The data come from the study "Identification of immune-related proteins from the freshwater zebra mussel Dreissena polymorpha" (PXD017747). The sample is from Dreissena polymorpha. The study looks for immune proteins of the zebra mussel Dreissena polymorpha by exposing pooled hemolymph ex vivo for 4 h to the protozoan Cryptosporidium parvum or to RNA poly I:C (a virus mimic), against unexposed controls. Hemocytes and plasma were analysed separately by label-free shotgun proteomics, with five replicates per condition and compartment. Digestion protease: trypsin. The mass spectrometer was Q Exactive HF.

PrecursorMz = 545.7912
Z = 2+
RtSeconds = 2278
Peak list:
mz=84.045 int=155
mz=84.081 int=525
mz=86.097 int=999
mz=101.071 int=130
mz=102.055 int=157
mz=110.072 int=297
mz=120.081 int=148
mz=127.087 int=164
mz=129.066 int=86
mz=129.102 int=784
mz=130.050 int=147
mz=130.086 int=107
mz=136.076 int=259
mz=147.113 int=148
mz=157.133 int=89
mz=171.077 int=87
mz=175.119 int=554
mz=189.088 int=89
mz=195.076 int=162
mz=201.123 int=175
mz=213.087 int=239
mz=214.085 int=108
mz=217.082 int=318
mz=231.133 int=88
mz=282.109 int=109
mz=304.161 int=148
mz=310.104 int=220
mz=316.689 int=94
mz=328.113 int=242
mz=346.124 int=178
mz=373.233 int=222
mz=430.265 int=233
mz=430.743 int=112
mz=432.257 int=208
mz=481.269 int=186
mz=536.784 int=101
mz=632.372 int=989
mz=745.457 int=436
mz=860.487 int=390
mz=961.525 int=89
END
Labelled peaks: 175.119 y1, 304.161 y2, 432.257 y3, 632.372 y5, 316.689 y5²⁺, 745.457 y6, 373.233 y6²⁺, 860.487 y7, 430.743 y7²⁺, 961.525 y8, 481.269 y8²⁺, 130.050 b1, 346.124 b3, 213.087 b2-H2O, 328.113 b3-H2O, 102.055 a1, 536.784 prec-H2O²⁺, 189.088 int. TD-CO, 201.123 int. LS, 217.082 int. TD, 84.045 imm E-H2O, 84.081 imm K-NH3, 86.097 imm L/I
Candidates:
- [Acetyl]-STDLSLKER	99%
Mods: acetylation on the N-terminus
Molecular formula: C45H79N13O18
Calculated mass: 1089.5666 Da
Intensity explained: 68%
Cleavages seen: 7 of 8
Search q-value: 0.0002
Source protein: Importin subunit alpha (DPMN_134767, A0A9D4FXX3)
Taxon: Dreissena polymorpha
Observed mass: 1089.568 Da
Order not fixed by the main ion series: S5-L6